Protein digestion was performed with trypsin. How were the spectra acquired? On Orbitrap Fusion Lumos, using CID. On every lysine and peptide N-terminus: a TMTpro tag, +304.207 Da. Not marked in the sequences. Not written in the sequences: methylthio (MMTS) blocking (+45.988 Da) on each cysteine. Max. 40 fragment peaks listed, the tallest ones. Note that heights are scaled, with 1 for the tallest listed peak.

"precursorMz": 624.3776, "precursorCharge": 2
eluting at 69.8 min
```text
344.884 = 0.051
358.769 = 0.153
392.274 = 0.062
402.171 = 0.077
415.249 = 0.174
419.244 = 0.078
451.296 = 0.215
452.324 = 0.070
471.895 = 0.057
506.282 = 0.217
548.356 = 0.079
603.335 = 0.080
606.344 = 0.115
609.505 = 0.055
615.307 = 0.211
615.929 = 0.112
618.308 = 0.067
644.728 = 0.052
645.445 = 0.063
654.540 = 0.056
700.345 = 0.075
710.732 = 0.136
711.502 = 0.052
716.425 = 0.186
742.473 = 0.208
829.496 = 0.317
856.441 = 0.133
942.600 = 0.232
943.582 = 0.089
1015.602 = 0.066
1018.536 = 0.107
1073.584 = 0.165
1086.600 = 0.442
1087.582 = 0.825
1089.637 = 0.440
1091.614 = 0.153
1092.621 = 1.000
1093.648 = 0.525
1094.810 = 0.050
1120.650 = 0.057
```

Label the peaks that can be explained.
419.24: y3
742.47: y6
506.28: b2
603.34: b3
716.43: b4
829.50: b5
942.60: b6

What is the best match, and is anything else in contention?
#1 SNPLILMR	confident

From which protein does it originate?
Tyrosine-protein kinase transmembrane receptor ROR2 (ROR2, Q01974), residues 273 to 280.

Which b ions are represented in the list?
b2, b3, b4, b5 and b6.

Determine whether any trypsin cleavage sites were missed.
No missed sites.

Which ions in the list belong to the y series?
y3 and y6.